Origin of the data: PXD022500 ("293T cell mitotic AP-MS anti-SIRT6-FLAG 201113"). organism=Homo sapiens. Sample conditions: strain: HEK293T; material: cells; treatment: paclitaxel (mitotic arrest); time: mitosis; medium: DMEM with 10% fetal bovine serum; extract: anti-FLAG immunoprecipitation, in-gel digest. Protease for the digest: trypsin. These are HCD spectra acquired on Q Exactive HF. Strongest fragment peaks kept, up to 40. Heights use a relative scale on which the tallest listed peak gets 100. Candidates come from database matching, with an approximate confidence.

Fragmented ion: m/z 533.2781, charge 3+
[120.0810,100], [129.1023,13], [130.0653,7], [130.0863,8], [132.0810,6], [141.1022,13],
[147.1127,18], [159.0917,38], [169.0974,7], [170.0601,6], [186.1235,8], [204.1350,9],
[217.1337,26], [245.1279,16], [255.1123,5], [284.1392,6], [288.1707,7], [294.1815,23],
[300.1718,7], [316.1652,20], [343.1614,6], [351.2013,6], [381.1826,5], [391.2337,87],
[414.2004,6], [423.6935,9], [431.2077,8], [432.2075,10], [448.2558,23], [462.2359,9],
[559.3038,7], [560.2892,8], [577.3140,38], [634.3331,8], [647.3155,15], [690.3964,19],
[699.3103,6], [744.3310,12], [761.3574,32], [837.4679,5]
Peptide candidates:
#1 (+57.02)-FKEANNFLWPFK - 0.40
#2 FK(+57.02)EANNFLWPFK - 0.25
#3 none of these - 0.35
Neutral mass: 1596.812 Da
Explained peaks under the best match:
* 147.1127 = y1
* 294.1815 = y2
* 391.2337 = y3
* 577.3140 = y4
* 690.3964 = y5
* 837.4679 = y6
* 462.2359 = b3
* 647.3155 = b5
* 761.3574 = b6
* 381.1826 = b6^2+
* 129.1023 = y1-H2O
* 130.0863 = y1-NH3
* 559.3038 = y4-H2O
* 560.2892 = y4-NH3
* 316.1652 = b2-NH3
* 744.3310 = b6-NH3
* 217.1337 = internal-PF-CO
* 245.1279 = internal-PF
* 284.1392 = internal-WP
* 300.1718 = internal-LW
* 431.2077 = internal-WPF
* 120.0810 = immonium F
* 159.0917 = immonium W